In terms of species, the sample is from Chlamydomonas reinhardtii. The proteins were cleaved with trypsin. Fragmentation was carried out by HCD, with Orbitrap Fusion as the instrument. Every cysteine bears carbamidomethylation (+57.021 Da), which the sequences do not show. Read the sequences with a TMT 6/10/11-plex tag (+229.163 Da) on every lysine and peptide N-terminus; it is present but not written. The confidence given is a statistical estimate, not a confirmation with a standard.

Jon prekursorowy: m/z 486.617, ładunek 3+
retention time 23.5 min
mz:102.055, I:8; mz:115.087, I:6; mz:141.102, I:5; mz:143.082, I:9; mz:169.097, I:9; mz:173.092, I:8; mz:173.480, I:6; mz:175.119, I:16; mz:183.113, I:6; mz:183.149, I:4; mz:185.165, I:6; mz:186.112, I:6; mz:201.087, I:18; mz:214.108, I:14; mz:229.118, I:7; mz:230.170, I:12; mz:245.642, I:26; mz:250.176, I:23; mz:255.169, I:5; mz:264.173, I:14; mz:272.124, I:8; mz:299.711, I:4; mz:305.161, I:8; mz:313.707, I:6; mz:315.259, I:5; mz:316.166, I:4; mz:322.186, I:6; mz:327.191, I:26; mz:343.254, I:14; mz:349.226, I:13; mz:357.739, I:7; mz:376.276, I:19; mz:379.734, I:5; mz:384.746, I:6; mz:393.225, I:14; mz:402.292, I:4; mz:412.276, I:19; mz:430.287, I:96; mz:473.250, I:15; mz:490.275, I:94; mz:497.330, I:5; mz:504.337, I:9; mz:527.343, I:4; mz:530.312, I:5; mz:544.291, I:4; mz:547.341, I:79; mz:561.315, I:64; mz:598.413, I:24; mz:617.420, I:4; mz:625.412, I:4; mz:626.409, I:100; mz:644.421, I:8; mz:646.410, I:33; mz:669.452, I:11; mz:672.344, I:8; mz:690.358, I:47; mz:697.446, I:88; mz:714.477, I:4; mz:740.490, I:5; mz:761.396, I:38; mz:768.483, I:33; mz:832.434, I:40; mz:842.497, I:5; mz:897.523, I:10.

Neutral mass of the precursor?
Result 1456.829 Da; calc: (m/z − 1.00728) × 3.

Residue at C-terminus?
Arginine (R).

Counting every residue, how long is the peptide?
The peptide has 12 residues.

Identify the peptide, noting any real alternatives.
LSPVAAEAPAFR (99%)

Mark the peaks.
102.055 Imm-E
115.087 int. AA-CO
141.102 int. AP-CO
143.082 int. AA
169.097 int. AP
173.092 int. AE-CO
175.119 y1
201.087 int. AE
230.170 whole tag
245.642 y4 2+
272.124 int. AAE
305.161 y2-NH3
315.259 a1
316.166 int. PAF
322.186 y2
343.254 b1
393.225 y3
402.292 a2
412.276 b2-H2O
430.287 b2
473.250 y4-NH3
490.275 y4
527.343 b3
544.291 y5-NH3
561.315 y5
598.413 a4
626.409 b4
669.452 a5
672.344 y6-H2O
690.358 y6
697.446 b5
740.490 a6
761.396 y7
768.483 b6
832.434 y8
897.523 b7

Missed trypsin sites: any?
Count: 0.